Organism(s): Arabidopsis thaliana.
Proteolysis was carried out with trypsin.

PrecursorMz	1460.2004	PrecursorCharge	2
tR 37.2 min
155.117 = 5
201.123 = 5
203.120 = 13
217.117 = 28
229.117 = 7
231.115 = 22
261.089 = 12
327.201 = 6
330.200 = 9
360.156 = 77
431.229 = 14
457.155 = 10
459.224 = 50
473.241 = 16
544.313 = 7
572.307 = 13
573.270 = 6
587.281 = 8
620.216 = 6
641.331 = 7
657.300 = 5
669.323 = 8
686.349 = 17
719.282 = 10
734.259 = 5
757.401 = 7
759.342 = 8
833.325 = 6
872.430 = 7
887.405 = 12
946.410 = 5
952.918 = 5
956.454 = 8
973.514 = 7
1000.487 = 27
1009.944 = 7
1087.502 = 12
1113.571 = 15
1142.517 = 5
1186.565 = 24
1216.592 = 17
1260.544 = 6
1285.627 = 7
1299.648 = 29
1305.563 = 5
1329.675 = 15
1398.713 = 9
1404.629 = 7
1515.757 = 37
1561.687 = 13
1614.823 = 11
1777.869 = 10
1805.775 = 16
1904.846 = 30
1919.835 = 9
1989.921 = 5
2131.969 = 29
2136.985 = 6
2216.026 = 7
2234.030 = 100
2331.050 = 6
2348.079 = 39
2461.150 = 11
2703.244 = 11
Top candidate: VMEVINPEDDYVWIQDYHLMVLPT
Confidence: confident, 99%
PTMs: none | Elemental formula: C134H199N29O40S2 | Theoretical neutral mass: 2918.3871 Da | Precursor error: -0.3 ppm | Share of listed intensity explained: 65% | Bonds covered: 14 of 23 | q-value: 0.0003 | Measured neutral mass: 2918.386 Da | Specificity: one end was not made by the enzyme | Order not fixed by the main ion series: V1-M2, E8-D10, Q15-D16, Y17-V21, P23-T24
Explained peaks:
y2+ +PT: 217.117
y3+ +L: 330.200
y8+: 973.514
y10+ +QD: 1216.592
y11+ +I: 1329.675
y12+ +W: 1515.757
y13+ +V: 1614.823
y14+ +Y: 1777.869
y17+ +EDD: 2136.985
y18+ +P: 2234.030
y19+ +N: 2348.079
y20+ +I: 2461.150
b2+ +VM: 231.115
b3+ +E: 360.156
b4+ +V: 459.224
b5+ +I: 572.307
b6+ +N: 686.349
b11+: 1305.563
b12+ +V: 1404.629
b22+: 2703.244
y16-H2O+: 1989.921
y18-H2O+: 2216.026
y19-NH3+: 2331.050
b6-NH3+: 669.323
a2+: 203.120
a4+: 431.229
a5+: 544.313
internal EV-CO: 201.123
internal EV: 229.117
internal ME: 261.089
internal VIN: 327.201
internal PEDD: 457.155
internal MEVI: 473.241
internal PEDDY: 620.216
internal PEDDYV: 719.282